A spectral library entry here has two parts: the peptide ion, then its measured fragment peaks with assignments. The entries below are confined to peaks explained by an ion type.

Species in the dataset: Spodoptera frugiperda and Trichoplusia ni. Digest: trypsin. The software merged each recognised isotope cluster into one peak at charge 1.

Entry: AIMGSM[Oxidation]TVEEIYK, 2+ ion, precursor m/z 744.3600
129.102   24 [y1-18]; 130.086   18 [y1-17]; 136.076   24 [Imm-Y];
147.113   34 [y1]; 157.134   100 [a2]; 185.129   49 [b2];
310.176   27 [y2]; 423.261   10 [y3]; 552.305   11 [y4];
681.344   18 [y5]; 780.411   15 [y6]; 881.472   18 [y7];
1108.554   20 [y10-64]; 1172.550   15 [y10]; 1239.590   11 [y11-64]
Match confidence: very strong, 98%

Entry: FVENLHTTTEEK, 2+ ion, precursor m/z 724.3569
110.072   21 [Imm-H]; 120.081   100 [Imm-F]; 129.102   32 [y1-18];
130.086   22 [y1-17]; 147.113   26 [y1]; 219.149   100 [a2];
226.082   6 [int. EN-18]; 229.118   5 [int. VE]; 239.114   8 [int. HT];
244.093   12 [int. EN]; 247.144   34 [b2]; 258.145   30 [y2-18];
276.155   24 [y2]; 343.161   6 [int. VEN]; 357.175   6 [int. ENL];
376.187   9 [b3]; 387.187   9 [y3-18]; 405.196   6 [y3];
490.230   7 [b4]; 494.236   6 [int. ENLH]; 506.246   9 [y4];
607.292   16 [y5]; 690.332   6 [y6-18]; 708.340   30 [y6];
740.371   6 [b6]; 827.389   16 [y7-18]; 845.398   47 [y7];
958.482   9 [y8]; 1072.526   10 [y9]; 1201.569   27 [y10];
1300.639   7 [y11]
Match confidence: very strong, 99%

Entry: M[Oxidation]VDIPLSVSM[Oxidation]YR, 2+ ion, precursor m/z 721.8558
136.076   23 [Imm-Y]; 175.119   15 [y1]; 183.113   7 [b2-64];
183.149   5 [int. IP-28]; 201.123   5 [int. LS]; 211.144   4 [int. IP];
219.116   48 [a2]; 247.111   48 [b2]; 298.140   15 [b3-64];
344.127   5 [b3-18]; 362.138   86 [b3]; 411.223   5 [b4-64];
447.228   10 [a4]; 475.222   4 [b4]; 508.250   3 [y4-64];
572.249   4 [y4]; 694.353   8 [y6-64]; 758.349   7 [y6];
807.438   4 [y7-64]; 904.488   100 [y8-64]; 968.486   47 [y8];
1017.572   8 [y9-64]; 1196.599   5 [y10]
Match confidence: very strong, 99%

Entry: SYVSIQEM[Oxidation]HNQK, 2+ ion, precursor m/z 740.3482
110.072   9 [Imm-H]; 129.102   15 [y1-18]; 130.087   7 [y1-17];
136.076   12 [Imm-Y]; 147.113   10 [y1]; 187.108   9 [int. VS];
223.108   100 [a2]; 251.103   81 [b2]; 350.172   13 [b3];
389.214   10 [y3]; 419.193   18 [b4-18]; 437.201   14 [b4];
526.274   13 [y4]; 565.770   5 [y9(2+)]; 609.314   8 [y5-64];
738.348   6 [y6-64]; 802.350   8 [y6]; 866.408   9 [y7-64];
913.386   16 [y7-17]; 930.411   11 [y7]; 1043.498   8 [y8];
1066.527   28 [y9-64]; 1130.526   16 [y9]; 1165.589   7 [y10-64]
Match confidence: very strong, 99%

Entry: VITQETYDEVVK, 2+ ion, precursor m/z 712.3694
129.102   8 [y1-18]; 130.086   8 [y1-17]; 136.076   7 [Imm-Y];
147.113   18 [y1]; 185.165   100 [a2]; 212.103   7 [int. TQ-18];
213.160   39 [b2]; 215.139   5 [int. IT]; 230.114   33 [int. TQ];
245.077   7 [int. DE]; 246.181   14 [y2]; 258.109   5 [int. QE];
314.207   5 [b3]; 344.146   8 [int. DEV]; 345.250   9 [y3];
359.156   11 [int. TQE]; 380.145   5 [int. TYD]; 408.140   7 [int. YDE];
474.293   15 [y4]; 507.208   4 [int. YDEV]; 509.187   9 [int. ETYD];
589.321   13 [y5]; 752.382   14 [y6]; 853.430   26 [y7];
964.461   9 [y8-18]; 982.473   32 [y8]; 1092.522   11 [y9-18];
1093.505   12 [y9-17]; 1110.534   6 [y9]; 1193.565   6 [y10-18];
1211.579   26 [y10]
Match confidence: very strong, 99%

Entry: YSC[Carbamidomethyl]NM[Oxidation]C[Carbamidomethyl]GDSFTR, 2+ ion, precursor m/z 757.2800
133.043   45 [Imm-C(cam)]; 136.076   100 [Imm-Y]; 158.093   5 [y1-17];
175.119   48 [y1]; 223.108   27 [a2]; 230.059   9 [int. SC[Carbamidomethyl]-18];
248.070   14 [int. SC[Carbamidomethyl]]; 251.103   13 [b2]; 262.086   7 [int. NM[Oxidation]];
275.081   17 [int. C[Carbamidomethyl]N]; 276.167   24 [y2]; 393.123   22 [b3-18];
422.117   9 [int. C[Carbamidomethyl]NM[Oxidation]]; 423.237   13 [y3]; 510.268   67 [y4];
625.295   18 [y5]; 682.316   60 [y6]; 842.345   77 [y7];
925.384   34 [y8-64]; 989.385   19 [y8]; 1039.426   38 [y9-64];
1103.424   19 [y9]; 1199.453   15 [y10-64]; 1286.488   7 [y11-64]
Match confidence: very strong, 99%